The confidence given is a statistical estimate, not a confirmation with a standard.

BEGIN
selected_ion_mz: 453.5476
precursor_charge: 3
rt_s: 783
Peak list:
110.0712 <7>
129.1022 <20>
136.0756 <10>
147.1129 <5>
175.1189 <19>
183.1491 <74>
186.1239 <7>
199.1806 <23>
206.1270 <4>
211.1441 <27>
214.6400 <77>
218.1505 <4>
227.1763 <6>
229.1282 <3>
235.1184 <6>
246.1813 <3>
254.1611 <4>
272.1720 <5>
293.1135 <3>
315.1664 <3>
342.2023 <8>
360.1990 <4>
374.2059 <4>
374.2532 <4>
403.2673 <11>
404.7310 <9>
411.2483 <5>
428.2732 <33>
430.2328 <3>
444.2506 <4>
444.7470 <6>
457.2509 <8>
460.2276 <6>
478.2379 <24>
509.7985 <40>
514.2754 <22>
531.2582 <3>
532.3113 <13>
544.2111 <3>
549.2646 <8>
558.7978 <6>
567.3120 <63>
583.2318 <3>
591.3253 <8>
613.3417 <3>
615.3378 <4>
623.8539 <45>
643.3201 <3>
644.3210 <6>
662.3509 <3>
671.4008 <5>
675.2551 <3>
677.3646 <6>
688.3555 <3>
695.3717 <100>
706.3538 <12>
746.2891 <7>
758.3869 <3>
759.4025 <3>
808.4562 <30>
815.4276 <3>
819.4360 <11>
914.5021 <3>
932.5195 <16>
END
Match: YDGHAMAVGPNAR
Probability: 0.90
Lower-ranked matches: n/a
Modified residues: none
Elemental formula: C57H87N19O18S
Mass error: +0.9 ppm
Measured neutral mass: 1357.621 Da
Residues whose order the peaks leave open: Y1-A5, N11-A12
Explained peaks:
mz,ion
175.1189,y1 +R
360.1990,y3 +NA
457.2509,y4 +P
229.1282,y4++
514.2754,y5 +G
613.3417,y6 +V
815.4276,y8 +MA
544.2111,b5
675.2551,b6 +M
746.2891,b7 +A
110.0712,imm(H)
136.0756,imm(Y)
Looks chimeric with: ILDLPHKDPRR (3+), giving b2 227.1763, b3 342.2023, y3 428.2732, y6 808.4562, b8 932.5195

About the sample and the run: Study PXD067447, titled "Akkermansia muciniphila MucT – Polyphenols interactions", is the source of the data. Species sampled: Akkermansia muciniphila ATCC BAA-835. Experimental condition: strain: MucT (ATCC BAA-835); material: cells; medium: basal medium; treatment: vehicle control; time: 12 h. Digest: trypsin. Instrument = Orbitrap Exploris 480; fragmentation = HCD.